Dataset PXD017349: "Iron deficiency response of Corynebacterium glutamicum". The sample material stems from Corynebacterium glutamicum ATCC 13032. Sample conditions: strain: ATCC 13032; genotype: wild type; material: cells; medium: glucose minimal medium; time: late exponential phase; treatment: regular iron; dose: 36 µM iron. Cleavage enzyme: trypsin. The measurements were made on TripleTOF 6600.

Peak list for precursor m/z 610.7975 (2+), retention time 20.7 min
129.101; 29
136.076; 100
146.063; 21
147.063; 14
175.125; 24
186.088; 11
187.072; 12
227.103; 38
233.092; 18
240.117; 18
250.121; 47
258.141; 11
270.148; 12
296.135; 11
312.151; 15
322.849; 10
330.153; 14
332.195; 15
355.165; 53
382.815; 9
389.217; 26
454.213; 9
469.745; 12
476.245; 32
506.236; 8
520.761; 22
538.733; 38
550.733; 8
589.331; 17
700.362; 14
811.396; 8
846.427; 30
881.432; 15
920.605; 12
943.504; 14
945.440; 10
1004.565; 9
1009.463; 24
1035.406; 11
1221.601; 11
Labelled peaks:
332.20: y3
389.22: y4
476.25: y5
589.33: y6
846.43: y8
129.10: y1-H2O
258.14: y2-NH3
700.36: y7-NH3
250.12: a2
136.08: immonium Y
Call: NYPEQLSGGQK - firm, 99%
Modified residues: none; Calculated mass: 1219.5833 Da; Precursor mass error: -2.3 ppm; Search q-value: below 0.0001; Protein's organism: Corynebacterium glutamicum